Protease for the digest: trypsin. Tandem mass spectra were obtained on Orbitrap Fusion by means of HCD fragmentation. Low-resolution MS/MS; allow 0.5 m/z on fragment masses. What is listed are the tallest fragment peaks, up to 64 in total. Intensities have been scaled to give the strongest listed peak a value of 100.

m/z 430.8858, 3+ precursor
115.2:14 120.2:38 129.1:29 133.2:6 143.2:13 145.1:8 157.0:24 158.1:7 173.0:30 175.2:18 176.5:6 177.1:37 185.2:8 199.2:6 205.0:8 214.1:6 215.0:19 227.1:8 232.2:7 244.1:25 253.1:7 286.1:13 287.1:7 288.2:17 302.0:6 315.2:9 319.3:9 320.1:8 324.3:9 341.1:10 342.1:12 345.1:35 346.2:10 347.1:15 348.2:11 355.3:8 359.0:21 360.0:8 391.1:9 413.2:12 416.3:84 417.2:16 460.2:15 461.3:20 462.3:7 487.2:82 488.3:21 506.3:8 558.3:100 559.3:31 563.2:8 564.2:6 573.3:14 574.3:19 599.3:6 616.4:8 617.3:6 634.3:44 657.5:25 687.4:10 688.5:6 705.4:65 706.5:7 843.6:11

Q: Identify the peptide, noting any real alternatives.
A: GFDQDAVAAALRG [0.99]

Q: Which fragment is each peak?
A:
558.3	y6
416.3	y4
487.2	y5
634.3	b6
120.2	immonium F
177.1	a2
345.1	y3
559.3	y6 isotope
173.0	y3²⁺
657.5	y7
488.3	y5 isotope
215.0	y2-NH3
417.2	y4 isotope
843.6	y9
563.2	b5
205.0	b2
232.2	y2
599.3	b12-H2O²⁺
214.1	y2-H2O
302.0	b3-H2O